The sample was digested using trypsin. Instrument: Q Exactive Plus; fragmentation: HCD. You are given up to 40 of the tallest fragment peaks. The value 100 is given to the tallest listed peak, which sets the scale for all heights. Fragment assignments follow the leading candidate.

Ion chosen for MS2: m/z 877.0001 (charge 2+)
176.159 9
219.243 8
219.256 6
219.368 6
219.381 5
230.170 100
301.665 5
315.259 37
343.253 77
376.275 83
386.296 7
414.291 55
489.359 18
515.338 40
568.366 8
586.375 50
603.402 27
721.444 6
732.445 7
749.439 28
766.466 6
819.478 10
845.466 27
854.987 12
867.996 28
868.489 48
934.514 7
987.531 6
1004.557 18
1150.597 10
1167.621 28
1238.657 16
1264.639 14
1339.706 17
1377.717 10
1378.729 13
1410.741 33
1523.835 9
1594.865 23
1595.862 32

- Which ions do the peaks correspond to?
  cleaved tag (230.170), a_1 (315.259), b_1 (343.253), y_1 (376.275), a_2 (386.296), b_2 (414.291), y_2 (489.359), b_3 (515.338), b_4-H2O (568.366), b_4 (586.375), y_3 (603.402), a_5 (721.444), y_4 (732.445), b_5 (749.439), y_5 (819.478), precursor-H2O++ (867.996), precursor-NH3++ (868.489), b_7 (934.514), y_7-NH3 (987.531), y_7 (1004.557), b_9 (1150.597), y_8 (1167.621), y_9 (1238.657), b_10 (1264.639), y_10 (1339.706), b_11 (1377.717), b_11 13C (1378.729), y_11 (1410.741)

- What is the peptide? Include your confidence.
  1. [TMT6plex]-IATAYQGSENIK[TMT6plex] [0.99]

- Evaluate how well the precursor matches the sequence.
  Using the theoretical m/z of 876.9984, one obtains an error of +1.9 ppm.

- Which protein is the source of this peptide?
  HAMP domain-containing protein (E8L03_16170, A0ABX6NJH4), residues 143 to 154 (other genes whose proteins hold it: 1).